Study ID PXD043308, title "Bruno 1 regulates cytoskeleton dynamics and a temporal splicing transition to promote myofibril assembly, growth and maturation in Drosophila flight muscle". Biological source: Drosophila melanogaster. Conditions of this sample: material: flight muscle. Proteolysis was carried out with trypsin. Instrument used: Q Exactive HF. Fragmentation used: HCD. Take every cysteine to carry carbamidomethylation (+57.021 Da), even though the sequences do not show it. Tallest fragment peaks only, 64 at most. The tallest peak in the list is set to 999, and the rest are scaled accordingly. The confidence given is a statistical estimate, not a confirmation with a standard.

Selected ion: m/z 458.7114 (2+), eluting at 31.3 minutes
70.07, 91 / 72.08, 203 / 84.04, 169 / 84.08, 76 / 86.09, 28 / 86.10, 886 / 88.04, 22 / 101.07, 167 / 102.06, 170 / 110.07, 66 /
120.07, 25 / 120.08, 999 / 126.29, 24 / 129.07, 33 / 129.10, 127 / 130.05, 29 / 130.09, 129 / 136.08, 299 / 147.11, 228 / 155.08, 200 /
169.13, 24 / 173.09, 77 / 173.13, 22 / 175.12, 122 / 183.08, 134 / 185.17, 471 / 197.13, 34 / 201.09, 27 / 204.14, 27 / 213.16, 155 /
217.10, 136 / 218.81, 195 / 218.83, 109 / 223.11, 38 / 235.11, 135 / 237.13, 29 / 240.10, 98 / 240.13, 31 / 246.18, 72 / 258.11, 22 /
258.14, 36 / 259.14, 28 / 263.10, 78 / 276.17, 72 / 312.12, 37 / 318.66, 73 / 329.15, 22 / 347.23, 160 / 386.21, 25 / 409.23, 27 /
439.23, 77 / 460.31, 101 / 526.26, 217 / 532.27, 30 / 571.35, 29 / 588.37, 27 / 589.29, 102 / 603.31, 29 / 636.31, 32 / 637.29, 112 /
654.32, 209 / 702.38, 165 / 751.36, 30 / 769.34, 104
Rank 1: FDQSYTR [near certain]
Mods: none
Molecular formula: C40H57N11O14
Calculated monoisotopic mass: 915.4086 Da
Backbone bonds with an ion: 6 of 6
Observed mass: 915.408 Da
Residues whose order the peaks leave open: none
Fragment annotation:
70.07, 91 (none) / 72.08, 203 (none) / 84.04, 169 (immonium Q-NH3) / 84.08, 76 (none) / 86.09, 28 (none) / 86.10, 886 (none) / 88.04, 22 (immonium D) / 101.07, 167 (immonium Q) / 102.06, 170 (none) / 110.07, 66 (none) /
120.07, 25 (none) / 120.08, 999 (immonium F) / 126.29, 24 (none) / 129.07, 33 (none) / 129.10, 127 (none) / 130.05, 29 (none) / 130.09, 129 (none) / 136.08, 299 (immonium Y) / 147.11, 228 (none) / 155.08, 200 (none) /
169.13, 24 (none) / 173.09, 77 (none) / 173.13, 22 (none) / 175.12, 122 (y1) / 183.08, 134 (none) / 185.17, 471 (none) / 197.13, 34 (none) / 201.09, 27 (none) / 204.14, 27 (none) / 213.16, 155 (none) /
217.10, 136 (none) / 218.81, 195 (none) / 218.83, 109 (none) / 223.11, 38 (none) / 235.11, 135 (a2) / 237.13, 29 (none) / 240.10, 98 (none) / 240.13, 31 (none) / 246.18, 72 (none) / 258.11, 22 (none) /
258.14, 36 (none) / 259.14, 28 (y2-NH3) / 263.10, 78 (b2) / 276.17, 72 (y2) / 312.12, 37 (none) / 318.66, 73 (y5-H2O^2) / 329.15, 22 (none) / 347.23, 160 (none) / 386.21, 25 (none) / 409.23, 27 (none) /
439.23, 77 (y3) / 460.31, 101 (none) / 526.26, 217 (y4) / 532.27, 30 (none) / 571.35, 29 (none) / 588.37, 27 (none) / 589.29, 102 (none) / 603.31, 29 (none) / 636.31, 32 (y5-H2O) / 637.29, 112 (y5-NH3) /
654.32, 209 (y5) / 702.38, 165 (none) / 751.36, 30 (none) / 769.34, 104 (y6)